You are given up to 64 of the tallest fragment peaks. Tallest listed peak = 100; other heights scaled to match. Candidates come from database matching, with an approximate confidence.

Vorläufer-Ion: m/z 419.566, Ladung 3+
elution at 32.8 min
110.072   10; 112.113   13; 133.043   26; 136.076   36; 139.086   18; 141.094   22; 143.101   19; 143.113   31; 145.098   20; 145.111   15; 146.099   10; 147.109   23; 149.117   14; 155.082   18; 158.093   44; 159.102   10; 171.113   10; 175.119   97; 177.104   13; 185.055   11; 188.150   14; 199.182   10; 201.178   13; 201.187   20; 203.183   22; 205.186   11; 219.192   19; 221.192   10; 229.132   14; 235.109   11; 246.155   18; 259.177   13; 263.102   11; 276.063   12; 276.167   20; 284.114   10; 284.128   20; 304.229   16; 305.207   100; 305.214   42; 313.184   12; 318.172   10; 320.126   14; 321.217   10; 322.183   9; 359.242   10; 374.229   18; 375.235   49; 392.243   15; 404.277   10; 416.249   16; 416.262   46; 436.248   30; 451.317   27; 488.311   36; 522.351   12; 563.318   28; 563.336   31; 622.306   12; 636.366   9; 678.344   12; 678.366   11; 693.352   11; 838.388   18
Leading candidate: [iTRAQ8plex]-MEGFIVTR
Match probability: 80%
Interpreted peaks:
y1 175.12
y3 375.24
y1-NH3 158.09
cleaved tag 305.21
y4 488.31
b1 436.25
y2 276.17
b3 622.31

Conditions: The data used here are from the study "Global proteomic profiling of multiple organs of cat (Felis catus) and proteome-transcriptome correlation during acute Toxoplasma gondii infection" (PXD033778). Species sampled: Felis catus. Sample conditions: time: 7 days post-infection. Digestion was done with trypsin. The mass spectrometer used for acquisition was TripleTOF 5600.